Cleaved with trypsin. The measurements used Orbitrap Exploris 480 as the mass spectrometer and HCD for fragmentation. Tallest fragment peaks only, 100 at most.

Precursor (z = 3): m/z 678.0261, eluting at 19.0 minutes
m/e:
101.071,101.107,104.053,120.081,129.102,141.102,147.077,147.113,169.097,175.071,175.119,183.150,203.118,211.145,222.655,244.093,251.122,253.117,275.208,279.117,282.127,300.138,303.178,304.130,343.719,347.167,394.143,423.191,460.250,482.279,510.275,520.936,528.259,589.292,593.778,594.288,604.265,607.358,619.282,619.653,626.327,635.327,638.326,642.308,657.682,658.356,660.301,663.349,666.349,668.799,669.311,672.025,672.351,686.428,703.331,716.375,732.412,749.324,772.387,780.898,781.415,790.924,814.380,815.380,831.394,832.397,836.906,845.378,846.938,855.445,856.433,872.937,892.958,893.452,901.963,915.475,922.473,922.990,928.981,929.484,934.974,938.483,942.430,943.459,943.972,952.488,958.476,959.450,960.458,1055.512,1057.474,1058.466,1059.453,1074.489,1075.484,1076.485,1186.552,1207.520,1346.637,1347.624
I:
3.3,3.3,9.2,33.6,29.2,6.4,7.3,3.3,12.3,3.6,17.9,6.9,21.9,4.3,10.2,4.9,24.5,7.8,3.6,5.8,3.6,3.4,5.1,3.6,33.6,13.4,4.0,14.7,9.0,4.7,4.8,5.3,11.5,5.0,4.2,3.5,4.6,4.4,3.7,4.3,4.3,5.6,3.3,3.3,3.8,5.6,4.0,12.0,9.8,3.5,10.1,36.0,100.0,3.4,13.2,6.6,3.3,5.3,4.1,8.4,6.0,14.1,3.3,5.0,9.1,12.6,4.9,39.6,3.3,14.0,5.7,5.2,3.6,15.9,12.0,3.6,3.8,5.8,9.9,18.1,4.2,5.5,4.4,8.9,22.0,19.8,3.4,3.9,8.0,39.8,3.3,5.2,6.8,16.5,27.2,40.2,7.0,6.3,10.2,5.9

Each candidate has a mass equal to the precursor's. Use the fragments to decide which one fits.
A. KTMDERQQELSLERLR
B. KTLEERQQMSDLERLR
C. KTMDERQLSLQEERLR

KTLEERQQMSDLERLR (B). b and y ions that find a matching peak: 9 for A, 13 for B and 6 for C.

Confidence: confident
Marked peaks: 672.351 (parent-NH3(3+)), 672.025 (parent-H2O(3+)), 343.719 (y_5(2+)), 943.972 (y_15-NH3(2+)), 952.488 (y_15(2+)), 929.484 (b_15(2+)), 175.119 (y_1), 893.452 (y_14-NH3(2+)), 901.963 (y_14(2+)), 222.655 (y_3(2+)), 1346.637 (b_11), 104.053 (imm(M)), 780.898 (y_12(2+)), 716.375 (y_11(2+)), 635.327 (y_15(3+)), 872.937 (b_14(2+)), 836.906 (y_13-NH3(2+)), 510.275 (y_8(2+)), 772.387 (y_12-NH3(2+)), 892.958 (y_14-H2O(2+)), 686.428 (y_5), 101.107 (a_1), 101.071 (imm(Q)), 638.326 (y_10(2+))
Probable co-eluting peptide: FMDQQNELGDR [z=2] - 279.117 (b_2), 347.167 (y_3), 394.143 (b_3), 460.250 (y_4), 589.292 (y_5), 703.331 (y_6), 831.394 (y_7), 959.450 (y_8)